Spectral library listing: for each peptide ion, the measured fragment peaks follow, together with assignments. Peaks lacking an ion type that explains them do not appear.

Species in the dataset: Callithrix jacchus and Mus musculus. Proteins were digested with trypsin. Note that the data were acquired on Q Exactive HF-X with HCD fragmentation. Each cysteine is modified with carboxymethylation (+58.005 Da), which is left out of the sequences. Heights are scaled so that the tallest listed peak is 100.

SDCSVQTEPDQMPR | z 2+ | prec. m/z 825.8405
(175.119 | 16) [y1]  (187.108 | 6) [SV internal]  (203.066 | 19) [b2]  (212.103 | 7) [QT-H2O internal]  (228.135 | 6) [VQ internal]
(230.114 | 7) [QT internal]  (244.093 | 7) [DQ internal]  (272.172 | 26) [y2]  (346.070 | 7) [b3-H2O]  (364.080 | 14) [b3]
(403.211 | 13) [y3]  (433.100 | 18) [b4-H2O]  (451.113 | 8) [b4]  (522.185 | 9) [a5]  (531.270 | 31) [y4]
(532.170 | 15) [b5-H2O]  (550.181 | 7) [b5]  (743.350 | 100) [y6]  (872.395 | 25) [y7]  (973.439 | 57) [y8]
(1084.479 | 22) [y9-NH3]  (1101.498 | 52) [y9]
How sure: confident

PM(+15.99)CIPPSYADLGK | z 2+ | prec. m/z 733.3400
(129.102 | 40) [y1-H2O]  (130.086 | 11) [y1-NH3]  (136.076 | 28) [imm Y]  (147.113 | 17) [y1]  (181.097 | 15) [b2-CH4SO]
(187.108 | 6) [y2-NH3]  (204.134 | 10) [y2]  (245.096 | 37) [b2]  (317.218 | 8) [y3]  (342.113 | 7) [b3-CH4SO]
(378.115 | 7) [a3]  (406.109 | 42) [b3]  (422.140 | 6) [M(+15.99)CI internal]  (491.199 | 21) [a4]  (519.194 | 17) [b4]
(631.273 | 16) [PPSYAD internal]  (850.428 | 11) [y8]  (929.468 | 4) [y9-H2O]  (947.482 | 100) [y9]  (1042.561 | 5) [y10-H2O]
(1221.577 | 6) [y11]
How sure: confident